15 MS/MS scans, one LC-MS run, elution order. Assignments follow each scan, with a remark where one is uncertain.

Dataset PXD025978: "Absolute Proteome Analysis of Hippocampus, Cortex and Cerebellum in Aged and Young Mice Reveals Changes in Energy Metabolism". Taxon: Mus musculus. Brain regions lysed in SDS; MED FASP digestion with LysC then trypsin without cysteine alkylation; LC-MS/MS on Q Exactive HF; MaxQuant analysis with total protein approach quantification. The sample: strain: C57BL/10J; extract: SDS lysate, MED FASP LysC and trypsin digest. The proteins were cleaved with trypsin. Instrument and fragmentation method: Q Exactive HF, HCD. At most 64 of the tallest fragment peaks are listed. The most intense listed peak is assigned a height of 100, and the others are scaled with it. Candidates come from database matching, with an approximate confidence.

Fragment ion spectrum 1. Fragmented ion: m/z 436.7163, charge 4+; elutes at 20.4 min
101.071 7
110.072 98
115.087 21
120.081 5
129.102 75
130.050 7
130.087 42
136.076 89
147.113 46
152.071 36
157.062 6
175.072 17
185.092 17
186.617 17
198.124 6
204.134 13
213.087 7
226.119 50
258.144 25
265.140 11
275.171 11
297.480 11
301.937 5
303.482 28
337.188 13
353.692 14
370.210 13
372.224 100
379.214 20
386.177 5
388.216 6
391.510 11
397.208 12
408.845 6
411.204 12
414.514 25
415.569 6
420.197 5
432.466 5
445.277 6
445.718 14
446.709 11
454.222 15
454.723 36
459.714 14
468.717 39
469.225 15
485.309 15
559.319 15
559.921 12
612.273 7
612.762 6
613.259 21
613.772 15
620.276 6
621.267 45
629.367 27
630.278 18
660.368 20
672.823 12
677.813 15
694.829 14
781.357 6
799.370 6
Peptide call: DSHTRTTH[Oxidation]YGSLPQK
Confidence in the match: 0.55
Interpreted peaks: 101.071 -> imm(Q), 110.072 -> imm(H), 129.102 -> y_1-H2O, 130.087 -> y_1-NH3, 136.076 -> imm(Y), 147.113 -> y_1, 175.072 -> a_2, 186.617 -> y_3++, 198.124 -> PQ-CO internal, 226.119 -> PQ internal, 258.144 -> y_2-NH3, 275.171 -> y_2, 372.224 -> y_3, 391.510 -> b_10+++, 485.309 -> y_4, 621.267 -> b_11-H2O++, 629.367 -> y_6, 630.278 -> b_11++, 677.813 -> b_12-H2O++, 781.357 -> b_7-H2O, 799.370 -> b_7

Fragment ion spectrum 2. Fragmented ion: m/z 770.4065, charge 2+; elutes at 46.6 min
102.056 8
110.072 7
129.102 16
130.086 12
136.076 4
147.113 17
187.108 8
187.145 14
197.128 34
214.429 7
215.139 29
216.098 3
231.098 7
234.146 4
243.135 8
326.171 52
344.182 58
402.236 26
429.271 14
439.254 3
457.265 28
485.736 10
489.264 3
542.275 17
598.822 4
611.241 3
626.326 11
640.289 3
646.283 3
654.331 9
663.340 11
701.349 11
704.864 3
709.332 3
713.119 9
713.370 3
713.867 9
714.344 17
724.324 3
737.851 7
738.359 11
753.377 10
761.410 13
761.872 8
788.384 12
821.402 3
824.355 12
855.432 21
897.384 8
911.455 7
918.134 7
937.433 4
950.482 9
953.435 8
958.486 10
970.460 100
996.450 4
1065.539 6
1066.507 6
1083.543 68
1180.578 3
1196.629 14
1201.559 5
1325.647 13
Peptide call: LTEIIN[Deamidated]TQHENVK
Confidence in the match: 0.98
PTMs: deamidation on N6; Formula: C66H110N18O24; Theoretical neutral mass: 1538.7940 Da; From protein: Glycerol-3-phosphate dehydrogenase [NAD(+)], cytoplasmic (Gpd1, P13707); Taxon: Mus musculus
Interpreted peaks: 102.056 -> imm(E), 110.072 -> imm(H), 129.102 -> y_1-H2O, 130.086 -> y_1-NH3, 147.113 -> y_1, 187.145 -> a_2, 197.128 -> b_2-H2O, 215.139 -> b_2, 231.098 -> TE internal, 243.135 -> EI internal, 326.171 -> b_3-H2O, 344.182 -> b_3, 429.271 -> a_4, 439.254 -> b_4-H2O, 457.265 -> b_4, 485.736 -> y_8++, 489.264 -> y_4, 542.275 -> y_9++, 598.822 -> y_10++, 626.326 -> y_5, 654.331 -> y_11-H2O++, 663.340 -> y_11++, 704.864 -> y_12-H2O++, 713.867 -> y_12++, 855.432 -> y_7, 953.435 -> y_8-NH3, 970.460 -> y_8, 1065.539 -> y_9-H2O, 1083.543 -> y_9, 1180.578 -> b_10, 1196.629 -> y_10

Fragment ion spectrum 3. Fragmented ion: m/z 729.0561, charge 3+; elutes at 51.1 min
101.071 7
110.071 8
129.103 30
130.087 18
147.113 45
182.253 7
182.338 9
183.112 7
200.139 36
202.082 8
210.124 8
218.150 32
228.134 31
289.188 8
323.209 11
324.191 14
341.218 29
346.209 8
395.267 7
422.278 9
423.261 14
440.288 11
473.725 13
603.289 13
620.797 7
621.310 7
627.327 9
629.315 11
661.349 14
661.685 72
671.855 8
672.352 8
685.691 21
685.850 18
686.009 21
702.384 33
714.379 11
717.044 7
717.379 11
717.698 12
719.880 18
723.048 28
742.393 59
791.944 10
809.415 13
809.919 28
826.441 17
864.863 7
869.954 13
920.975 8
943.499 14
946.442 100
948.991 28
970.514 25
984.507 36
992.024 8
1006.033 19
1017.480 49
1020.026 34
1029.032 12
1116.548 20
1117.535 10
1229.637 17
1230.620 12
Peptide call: LW[Dioxidation]RDGRGAAQNIIPASTGAAK
Confidence in the match: 0.65
Interpreted peaks: 101.071 -> imm(Q), 129.103 -> y_1-H2O, 130.087 -> y_1-NH3, 147.113 -> y_1, 200.139 -> y_2-H2O, 218.150 -> y_2, 289.188 -> y_3, 341.218 -> NII internal, 346.209 -> y_4, 395.267 -> IIPA internal, 603.289 -> b_4, 620.797 -> b_11-NH3++, 629.315 -> b_11++, 685.850 -> b_12++, 702.384 -> y_8, 723.048 -> parent-H2O+++, 742.393 -> b_13++, 791.944 -> y_17++, 826.441 -> b_15++, 869.954 -> b_16++, 948.991 -> b_18++, 984.507 -> b_19++, 1020.026 -> b_20++

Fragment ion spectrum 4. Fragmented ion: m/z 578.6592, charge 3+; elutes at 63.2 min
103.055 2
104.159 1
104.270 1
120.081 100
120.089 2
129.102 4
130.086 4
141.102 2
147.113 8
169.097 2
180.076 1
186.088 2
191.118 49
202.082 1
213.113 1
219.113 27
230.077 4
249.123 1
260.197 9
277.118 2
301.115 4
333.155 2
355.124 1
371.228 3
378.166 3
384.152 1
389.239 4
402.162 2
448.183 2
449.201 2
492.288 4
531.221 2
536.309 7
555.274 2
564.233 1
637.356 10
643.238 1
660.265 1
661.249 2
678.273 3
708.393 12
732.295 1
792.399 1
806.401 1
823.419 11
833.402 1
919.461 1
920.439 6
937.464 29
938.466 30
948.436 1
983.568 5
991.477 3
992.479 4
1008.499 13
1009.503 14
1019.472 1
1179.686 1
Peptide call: PAASDLPVPAEGVRNIK
Confidence in the match: 0.55
Interpreted peaks: 129.102 -> y_1-H2O, 130.086 -> y_1-NH3, 141.102 -> a_2, 147.113 -> y_1, 169.097 -> b_2, 260.197 -> y_2, 492.288 -> y_9++, 555.274 -> b_6, 983.568 -> y_9, 1179.686 -> y_11

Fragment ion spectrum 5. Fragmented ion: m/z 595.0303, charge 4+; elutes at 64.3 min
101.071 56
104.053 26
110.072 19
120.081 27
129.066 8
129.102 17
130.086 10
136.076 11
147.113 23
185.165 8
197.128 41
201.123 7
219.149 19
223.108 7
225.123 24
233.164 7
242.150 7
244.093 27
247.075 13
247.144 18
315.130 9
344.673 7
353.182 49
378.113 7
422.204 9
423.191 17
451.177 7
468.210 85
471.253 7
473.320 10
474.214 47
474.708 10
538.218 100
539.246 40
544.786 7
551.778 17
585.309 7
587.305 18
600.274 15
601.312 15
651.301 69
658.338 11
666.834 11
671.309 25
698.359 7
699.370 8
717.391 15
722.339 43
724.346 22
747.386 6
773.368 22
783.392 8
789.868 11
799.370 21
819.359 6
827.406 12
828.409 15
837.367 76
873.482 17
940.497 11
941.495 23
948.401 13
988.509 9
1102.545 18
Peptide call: N[Deamidated]QREAAQMDMVNDGVEDLRGK
Confidence in the match: 0.90
Next best: NQ[Deamidated]REAAQMDMVNDGVEDLRGK (prob. 0.05)
Localization is not certain.
PTMs: deamidation on N1; Formula: C94H157N31O37S2; Theoretical neutral mass: 2376.0798 Da; From protein: Glutathione S-transferase P 1 (Gstp1, P19157); Taxon: Mus musculus
Interpreted peaks (first sequence): 101.071 -> imm(Q), 104.053 -> imm(M), 129.102 -> y_1-H2O, 130.086 -> y_1-NH3, 147.113 -> y_1, 244.093 -> b_2, 378.113 -> MDM internal, 473.320 -> y_4, 551.778 -> y_10++, 600.274 -> b_5, 601.312 -> y_11++, 666.834 -> y_12++, 671.309 -> b_6, 717.391 -> y_6, 724.346 -> y_13++, 789.868 -> y_14++, 799.370 -> b_7, 873.482 -> y_8, 988.509 -> y_9, 1102.545 -> y_10

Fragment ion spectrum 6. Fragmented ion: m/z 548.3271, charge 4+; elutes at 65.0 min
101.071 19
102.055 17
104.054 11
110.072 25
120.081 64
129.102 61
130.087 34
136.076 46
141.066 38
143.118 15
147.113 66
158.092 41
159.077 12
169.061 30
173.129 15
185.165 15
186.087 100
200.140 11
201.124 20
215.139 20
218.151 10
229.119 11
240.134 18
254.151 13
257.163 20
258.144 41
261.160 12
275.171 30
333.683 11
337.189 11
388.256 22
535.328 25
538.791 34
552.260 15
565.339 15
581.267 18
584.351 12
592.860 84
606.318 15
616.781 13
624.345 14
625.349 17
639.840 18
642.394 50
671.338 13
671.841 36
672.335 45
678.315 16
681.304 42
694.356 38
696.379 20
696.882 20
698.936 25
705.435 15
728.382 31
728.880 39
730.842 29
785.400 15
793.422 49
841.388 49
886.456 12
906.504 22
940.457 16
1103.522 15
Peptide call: SQIHDIVLVGGSTRIPKIQK at M+1
Confidence in the match: 0.90
PTMs: none; Formula: C97H169N29O28; Theoretical neutral mass: 2188.2692 Da; From protein: Heat shock cognate 71 kDa protein (Hspa8, P63017); Taxon: Mus musculus
Interpreted peaks: 101.071 -> imm(Q), 110.072 -> imm(H), 129.102 -> y_1-H2O, 130.087 -> y_1-NH3, 147.113 -> y_1, 257.163 -> y_2-H2O, 258.144 -> y_2-NH3, 275.171 -> y_2, 388.256 -> y_3, 581.267 -> b_5, 584.351 -> y_11-NH3++, 592.860 -> y_11++, 642.394 -> y_12++, 694.356 -> b_6, 698.936 -> y_13++, 793.422 -> b_7, 906.504 -> b_8

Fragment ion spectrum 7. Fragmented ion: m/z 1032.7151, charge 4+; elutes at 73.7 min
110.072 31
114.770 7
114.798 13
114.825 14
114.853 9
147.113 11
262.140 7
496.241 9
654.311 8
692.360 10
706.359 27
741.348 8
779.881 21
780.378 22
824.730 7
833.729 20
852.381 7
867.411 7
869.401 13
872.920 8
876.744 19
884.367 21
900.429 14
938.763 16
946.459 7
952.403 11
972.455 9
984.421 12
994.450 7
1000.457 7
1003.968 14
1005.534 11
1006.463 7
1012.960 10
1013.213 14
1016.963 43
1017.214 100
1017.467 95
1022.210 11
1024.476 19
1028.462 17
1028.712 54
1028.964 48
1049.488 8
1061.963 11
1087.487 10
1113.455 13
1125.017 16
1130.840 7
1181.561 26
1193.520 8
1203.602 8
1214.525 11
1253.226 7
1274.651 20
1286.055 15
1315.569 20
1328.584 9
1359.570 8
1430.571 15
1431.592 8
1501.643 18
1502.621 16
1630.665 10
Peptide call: TGTLTQNRMTVAHM[Oxidation]WFDNQIHEADTTENQSGVSFDK at M+2
Confidence in the match: 0.65
Next best: TGTLTQNRMTVAHM[Oxidation]WFDNQIHEADTTEN[Deamidated]QSGVSFDK at M+1 (prob. 0.20)
The 1 Da shift has two readings: isotope or deamidation.
From protein: Sodium/potassium-transporting ATPase subunit alpha-1 (Atp1a1, Q8VDN2); Taxon: Mus musculus
Interpreted peaks (first sequence): 110.072 -> imm(H), 147.113 -> y_1, 262.140 -> y_2, 496.241 -> y_4, 706.359 -> b_13++, 779.881 -> b_14++, 780.378 -> b_14++ isotope, 833.729 -> b_21+++, 872.920 -> b_15++, 876.744 -> b_22+++, 900.429 -> b_23+++, 938.763 -> b_24+++, 946.459 -> b_16++, 972.455 -> b_25+++, 994.450 -> y_18-H2O++, 1003.968 -> b_17++, 1125.017 -> b_19++, 1181.561 -> b_20++, 1274.651 -> b_12

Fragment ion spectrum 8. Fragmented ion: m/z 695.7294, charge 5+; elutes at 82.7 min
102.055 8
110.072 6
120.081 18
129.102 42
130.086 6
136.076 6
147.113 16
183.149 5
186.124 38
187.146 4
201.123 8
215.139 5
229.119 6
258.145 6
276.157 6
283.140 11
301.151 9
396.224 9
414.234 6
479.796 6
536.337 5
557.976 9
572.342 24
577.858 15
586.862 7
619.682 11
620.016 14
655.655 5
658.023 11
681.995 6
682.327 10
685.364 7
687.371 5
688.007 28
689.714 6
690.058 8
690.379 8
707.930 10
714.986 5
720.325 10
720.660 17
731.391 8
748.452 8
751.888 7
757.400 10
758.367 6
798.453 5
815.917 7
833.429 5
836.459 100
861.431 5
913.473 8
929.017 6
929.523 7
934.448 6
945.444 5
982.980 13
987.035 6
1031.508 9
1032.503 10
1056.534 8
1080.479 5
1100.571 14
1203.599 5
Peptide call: TNRLAELEEFIN[Deamidated]GPNNAHIQQVGDRCYDEK
Confidence in the match: 0.65
Next best: TNRLAELEEFINGPNN[Deamidated]AHIQQVGDRCYDEK (prob. 0.05)
Localization is not certain.
Interpreted peaks (first sequence): 102.055 -> imm(E), 110.072 -> imm(H), 120.081 -> imm(F), 129.102 -> y_1-H2O, 130.086 -> y_1-NH3, 136.076 -> imm(Y), 147.113 -> y_1, 258.145 -> y_2-H2O, 276.157 -> y_2, 685.364 -> b_6, 720.325 -> y_19+++, 720.660 -> y_19+++ isotope, 798.453 -> b_7, 934.448 -> b_17-NH3++, 945.444 -> y_16++, 1056.534 -> b_9, 1203.599 -> b_10

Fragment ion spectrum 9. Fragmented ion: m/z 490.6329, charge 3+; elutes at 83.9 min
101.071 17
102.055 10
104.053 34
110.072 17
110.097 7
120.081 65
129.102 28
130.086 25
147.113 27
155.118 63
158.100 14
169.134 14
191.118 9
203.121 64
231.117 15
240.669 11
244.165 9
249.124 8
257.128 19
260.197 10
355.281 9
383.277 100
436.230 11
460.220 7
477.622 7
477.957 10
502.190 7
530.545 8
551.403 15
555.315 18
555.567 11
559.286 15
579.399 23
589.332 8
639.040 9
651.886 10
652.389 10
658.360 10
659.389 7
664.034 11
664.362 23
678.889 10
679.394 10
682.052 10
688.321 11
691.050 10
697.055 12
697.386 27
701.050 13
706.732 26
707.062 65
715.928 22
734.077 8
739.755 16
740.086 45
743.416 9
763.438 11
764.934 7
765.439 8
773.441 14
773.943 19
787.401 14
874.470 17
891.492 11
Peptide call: RLLPVQENFLLK
Confidence in the match: 0.99
PTMs: none; Formula: C69H116N18O17; Theoretical neutral mass: 1468.8766 Da; Termini: one end was not made by the enzyme
Interpreted peaks: 101.071 -> imm(Q), 102.055 -> imm(E), 120.081 -> imm(F), 129.102 -> y_1-H2O, 130.086 -> y_1-NH3, 147.113 -> y_1, 240.669 -> b_4++, 260.197 -> y_2, 355.281 -> a_3, 383.277 -> b_3, 551.403 -> a_5, 579.399 -> b_5, 763.438 -> y_6, 874.470 -> y_7-NH3, 891.492 -> y_7

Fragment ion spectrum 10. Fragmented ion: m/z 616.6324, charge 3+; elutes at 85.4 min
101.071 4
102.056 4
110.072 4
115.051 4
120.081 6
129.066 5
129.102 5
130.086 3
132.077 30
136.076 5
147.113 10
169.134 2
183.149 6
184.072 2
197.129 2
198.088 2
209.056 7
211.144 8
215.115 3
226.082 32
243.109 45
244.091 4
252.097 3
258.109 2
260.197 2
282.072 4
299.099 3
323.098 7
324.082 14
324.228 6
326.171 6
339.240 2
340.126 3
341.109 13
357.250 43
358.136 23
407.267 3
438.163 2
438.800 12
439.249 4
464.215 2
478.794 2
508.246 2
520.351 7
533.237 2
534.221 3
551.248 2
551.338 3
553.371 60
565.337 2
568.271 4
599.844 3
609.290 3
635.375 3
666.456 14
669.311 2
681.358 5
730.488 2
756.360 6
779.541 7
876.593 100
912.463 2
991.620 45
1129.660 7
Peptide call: GAEYVVESTGVFTTMEK
Confidence in the match: 0.80
Interpreted peaks: 101.071 -> a_2, 102.056 -> imm(E), 120.081 -> imm(F), 129.066 -> b_2, 129.102 -> y_1-H2O, 130.086 -> y_1-NH3, 136.076 -> imm(Y), 147.113 -> y_1, 258.109 -> b_3, 508.246 -> y_4, 609.290 -> y_5, 756.360 -> y_6

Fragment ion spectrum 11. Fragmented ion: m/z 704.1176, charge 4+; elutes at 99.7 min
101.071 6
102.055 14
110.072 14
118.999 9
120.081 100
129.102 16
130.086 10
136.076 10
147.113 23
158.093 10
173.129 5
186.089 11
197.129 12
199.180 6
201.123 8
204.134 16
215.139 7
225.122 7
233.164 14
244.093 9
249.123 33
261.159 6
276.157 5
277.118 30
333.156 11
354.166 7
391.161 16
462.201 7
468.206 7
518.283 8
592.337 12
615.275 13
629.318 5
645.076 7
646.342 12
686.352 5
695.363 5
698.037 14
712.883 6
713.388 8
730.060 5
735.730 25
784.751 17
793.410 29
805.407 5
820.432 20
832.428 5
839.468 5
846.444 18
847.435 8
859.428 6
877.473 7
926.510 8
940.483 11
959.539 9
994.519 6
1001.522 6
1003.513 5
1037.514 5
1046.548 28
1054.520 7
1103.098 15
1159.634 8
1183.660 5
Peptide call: FENAFLSH[Oxidation]VISQHQSLLGNIRSDGK
Confidence in the match: 0.70
Interpreted peaks: 101.071 -> imm(Q), 102.055 -> imm(E), 110.072 -> imm(H), 120.081 -> imm(F), 129.102 -> y_1-H2O, 130.086 -> y_1-NH3, 147.113 -> y_1, 158.093 -> NA-CO internal, 173.129 -> LS-CO internal, 186.089 -> NA internal, 201.123 -> LS internal, 204.134 -> y_2, 233.164 -> FL-CO internal, 244.093 -> EN internal, 249.123 -> a_2, 261.159 -> FL internal, 277.118 -> b_2, 333.156 -> NAF internal, 391.161 -> b_3, 462.201 -> b_4, 518.283 -> y_14+++, 698.037 -> y_19+++, 712.883 -> y_13++, 713.388 -> y_13++ isotope, 735.730 -> y_20+++, 784.751 -> y_21+++, 820.432 -> y_15++, 832.428 -> b_22+++, 846.444 -> y_8, 926.510 -> y_17++, 959.539 -> y_9, 994.519 -> y_18-NH3++, 1046.548 -> y_19++, 1103.098 -> y_20++, 1159.634 -> y_11

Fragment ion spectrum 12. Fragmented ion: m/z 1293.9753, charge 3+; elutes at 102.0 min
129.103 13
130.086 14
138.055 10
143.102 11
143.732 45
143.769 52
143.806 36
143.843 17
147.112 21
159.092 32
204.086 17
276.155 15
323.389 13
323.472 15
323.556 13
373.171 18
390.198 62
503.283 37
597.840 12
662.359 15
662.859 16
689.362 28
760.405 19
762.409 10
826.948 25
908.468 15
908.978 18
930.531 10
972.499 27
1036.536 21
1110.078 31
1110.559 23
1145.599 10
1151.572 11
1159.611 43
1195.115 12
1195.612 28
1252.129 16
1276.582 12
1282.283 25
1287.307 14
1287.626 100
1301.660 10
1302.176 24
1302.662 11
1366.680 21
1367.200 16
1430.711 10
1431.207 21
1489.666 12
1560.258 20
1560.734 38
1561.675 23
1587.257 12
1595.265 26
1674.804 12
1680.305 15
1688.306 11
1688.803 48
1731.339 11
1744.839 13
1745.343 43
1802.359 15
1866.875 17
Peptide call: QLAAARGQRLEESLEYQQFVANVEEEEAWINEK at M+2
Confidence in the match: 0.85
Next best: QLAAARGQRLEESLEYQQFVAN[Deamidated]VEEEEAWINEK at M+1 (prob. 0.15)
The 1 Da shift has two readings: isotope or deamidation.
PTMs: none; Formula: C169H261N47O58; Theoretical neutral mass: 3876.8919 Da; From protein: Spectrin alpha chain, non-erythrocytic 1 (Sptan1, P16546); Taxon: Mus musculus
Interpreted peaks (first sequence): 129.103 -> y_1-H2O, 130.086 -> y_1-NH3, 147.112 -> y_1, 159.092 -> imm(W), 276.155 -> y_2, 373.171 -> y_3-NH3, 390.198 -> y_3, 503.283 -> y_4, 597.840 -> b_11++, 662.359 -> b_12++, 662.859 -> b_12++ isotope, 689.362 -> y_5, 760.405 -> y_6, 762.409 -> b_14++, 826.948 -> b_15++, 908.468 -> b_16++, 972.499 -> b_17++, 1036.536 -> b_18++, 1110.078 -> b_19++, 1159.611 -> b_20++, 1195.115 -> b_21++, 1195.612 -> b_21++ isotope, 1252.129 -> b_22++, 1276.582 -> y_10, 1287.307 -> parent-H2O+++, 1287.626 -> parent-NH3+++, 1301.660 -> b_23++, 1430.711 -> b_25++, 1431.207 -> b_25++ isotope, 1489.666 -> y_12, 1560.734 -> y_13, 1595.265 -> b_28++, 1688.306 -> b_29++, 1688.803 -> b_29++ isotope, 1744.839 -> b_30++, 1745.343 -> b_30++ isotope, 1866.875 -> y_32-NH3++

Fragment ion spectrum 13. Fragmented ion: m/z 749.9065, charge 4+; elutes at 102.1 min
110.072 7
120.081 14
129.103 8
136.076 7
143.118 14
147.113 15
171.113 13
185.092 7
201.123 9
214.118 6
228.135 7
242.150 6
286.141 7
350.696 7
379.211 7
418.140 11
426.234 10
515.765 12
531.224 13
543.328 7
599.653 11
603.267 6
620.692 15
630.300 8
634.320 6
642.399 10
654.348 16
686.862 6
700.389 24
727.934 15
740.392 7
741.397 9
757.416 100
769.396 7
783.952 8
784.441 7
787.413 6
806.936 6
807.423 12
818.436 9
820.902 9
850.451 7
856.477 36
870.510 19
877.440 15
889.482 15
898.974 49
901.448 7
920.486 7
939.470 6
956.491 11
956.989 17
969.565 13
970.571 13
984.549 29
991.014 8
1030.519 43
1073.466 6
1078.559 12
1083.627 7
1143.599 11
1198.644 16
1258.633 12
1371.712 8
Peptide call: LRSVSVDLNVDPSLQIDIPDALSERDK at M+2
Confidence in the match: 0.99
PTMs: none; Formula: C128H216N36O46; Theoretical neutral mass: 2993.5669 Da; From protein: Sorting nexin-5 (Snx5, Q9D8U8); Taxon: Mus musculus
Interpreted peaks: 129.103 -> y_1-H2O, 147.113 -> y_1, 185.092 -> PS internal, 201.123 -> SL internal, 214.118 -> NV internal, 228.135 -> LN internal, 242.150 -> LQ internal, 379.211 -> b_7++, 426.234 -> PSLQ internal, 515.765 -> y_9++, 543.328 -> b_5, 599.653 -> y_16+++, 634.320 -> y_5, 642.399 -> b_6, 654.348 -> PSLQID internal, 740.392 -> b_7-NH3, 741.397 -> y_13-H2O++, 757.416 -> b_7, 806.936 -> y_14++, 818.436 -> y_7, 850.451 -> y_15++, 870.510 -> b_8, 898.974 -> y_16++, 956.491 -> y_17++, 956.989 -> y_17++ isotope, 984.549 -> b_9, 1030.519 -> y_9, 1083.627 -> b_10, 1143.599 -> y_10, 1198.644 -> b_11, 1258.633 -> y_11, 1371.712 -> y_12

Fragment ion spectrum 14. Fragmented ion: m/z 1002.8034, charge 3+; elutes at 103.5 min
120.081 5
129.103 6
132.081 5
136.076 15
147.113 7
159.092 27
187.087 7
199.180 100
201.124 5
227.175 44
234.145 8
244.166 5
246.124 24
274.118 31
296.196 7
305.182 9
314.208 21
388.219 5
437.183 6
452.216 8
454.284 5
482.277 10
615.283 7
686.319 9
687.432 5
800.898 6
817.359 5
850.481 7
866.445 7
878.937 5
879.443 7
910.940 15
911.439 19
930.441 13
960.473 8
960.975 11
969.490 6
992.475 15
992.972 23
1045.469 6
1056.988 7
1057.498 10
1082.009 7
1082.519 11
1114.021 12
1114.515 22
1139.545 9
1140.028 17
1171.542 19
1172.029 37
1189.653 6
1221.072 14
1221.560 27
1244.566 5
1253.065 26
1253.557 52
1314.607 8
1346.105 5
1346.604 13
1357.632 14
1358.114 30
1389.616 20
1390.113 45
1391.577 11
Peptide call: LISWYDNEYGYSNRVVDLMAYM[Oxidation]ASK at M+2
Confidence in the match: 0.80
Next best: LISWYDN[Deamidated]EYGYSNRVVDLMAYM[Oxidation]ASK at M+1 (prob. 0.20)
The 1 Da shift has two readings: isotope or deamidation.
Interpreted peaks (first sequence): 129.103 -> y_1-H2O, 136.076 -> imm(Y), 147.113 -> y_1, 159.092 -> imm(W), 199.180 -> a_2, 201.124 -> IS internal, 227.175 -> b_2, 234.145 -> y_2, 246.124 -> SW-CO internal, 274.118 -> SW internal, 296.196 -> b_3-H2O, 305.182 -> y_3, 314.208 -> b_3, 388.219 -> y_4-CH4SO, 437.183 -> SWY internal, 452.216 -> y_4, 482.277 -> b_4-H2O, 615.283 -> y_5, 686.319 -> y_6, 800.898 -> y_14++, 817.359 -> y_7, 866.445 -> y_8-CH4SO, 878.937 -> y_16-CH4SO++, 879.443 -> y_16-CH4SO++ isotope, 910.940 -> y_16++, 911.439 -> y_16++ isotope, 930.441 -> y_8, 960.473 -> y_17-CH4SO++, 960.975 -> y_17-CH4SO++ isotope, 992.475 -> y_17++, 992.972 -> y_17++ isotope, 1045.469 -> y_9, 1056.988 -> y_18++, 1057.498 -> y_18++ isotope, 1082.009 -> y_19-CH4SO++, 1082.519 -> y_19-CH4SO++ isotope, 1114.021 -> y_19++, 1114.515 -> y_19++ isotope, 1171.542 -> y_20++, 1244.566 -> y_21-NH3++, 1253.065 -> y_21++, 1253.557 -> y_21++ isotope, 1346.105 -> y_22++, 1346.604 -> y_22++ isotope, 1389.616 -> y_23++, 1390.113 -> y_23++ isotope

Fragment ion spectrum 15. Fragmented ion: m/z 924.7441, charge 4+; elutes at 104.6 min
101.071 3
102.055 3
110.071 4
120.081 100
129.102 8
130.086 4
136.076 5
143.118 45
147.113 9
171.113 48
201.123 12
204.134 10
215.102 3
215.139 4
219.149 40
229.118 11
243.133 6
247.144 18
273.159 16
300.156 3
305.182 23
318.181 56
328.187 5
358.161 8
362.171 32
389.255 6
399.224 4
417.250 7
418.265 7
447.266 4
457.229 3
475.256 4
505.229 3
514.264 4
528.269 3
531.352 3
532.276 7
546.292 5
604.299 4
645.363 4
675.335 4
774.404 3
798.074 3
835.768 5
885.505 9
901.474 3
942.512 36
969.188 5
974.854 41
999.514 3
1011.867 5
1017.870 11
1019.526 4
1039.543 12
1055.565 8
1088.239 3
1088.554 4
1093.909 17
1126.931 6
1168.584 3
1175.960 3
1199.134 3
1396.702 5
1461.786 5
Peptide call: AVFVDLEPTVIDEIRN[Deamidated]GPYRQLFHPEQLITGK
Confidence in the match: 0.40
Interpreted peaks: 101.071 -> imm(Q), 102.055 -> imm(E), 110.071 -> imm(H), 120.081 -> imm(F), 129.102 -> y_1-H2O, 130.086 -> y_1-NH3, 136.076 -> imm(Y), 143.118 -> a_2, 147.113 -> y_1, 171.113 -> b_2, 201.123 -> y_4-NH3++, 204.134 -> y_2, 215.102 -> VD internal, 215.139 -> IT internal, 219.149 -> VF-CO internal, 229.118 -> DL internal, 243.133 -> LE internal, 247.144 -> VF internal, 305.182 -> y_3, 318.181 -> b_3, 328.187 -> VDL internal, 358.161 -> DLE internal, 362.171 -> FVD internal, 389.255 -> a_4, 417.250 -> b_4, 418.265 -> y_4, 457.229 -> VDLE internal, 475.256 -> FVDL internal, 514.264 -> b_5-H2O, 531.352 -> y_5, 532.276 -> b_5, 645.363 -> b_6, 774.404 -> b_7, 885.505 -> y_8, 942.512 -> y_16++, 974.854 -> y_25+++, 1017.870 -> y_26+++, 1055.565 -> y_27+++, 1093.909 -> y_28+++, 1126.931 -> y_29+++, 1175.960 -> y_30+++, 1199.134 -> y_20++, 1461.786 -> y_25++